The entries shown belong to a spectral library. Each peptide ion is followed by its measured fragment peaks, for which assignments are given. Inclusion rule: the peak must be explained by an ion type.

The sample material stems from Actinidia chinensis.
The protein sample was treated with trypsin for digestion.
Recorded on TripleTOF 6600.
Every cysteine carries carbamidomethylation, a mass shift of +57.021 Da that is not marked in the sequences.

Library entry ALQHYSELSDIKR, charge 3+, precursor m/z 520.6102
157.134|0.277(a2) 175.120|0.203(y1) 185.128|0.111(b2) 303.211|0.111(y2) 416.300|0.144(y3)
531.326|0.360(y4) 613.298|0.111(b5) 618.355|1.000(y5) 700.333|0.111(b6) 731.440|0.148(y6)
811.364|0.175(b7-H2O) 829.382|0.729(b7) 947.515|0.148(y8) 1110.581|0.173(y9) 1247.645|0.469(y10)
1358.678|0.203(y11-NH3) 1375.703|0.292(y11)
Est. probability: 99%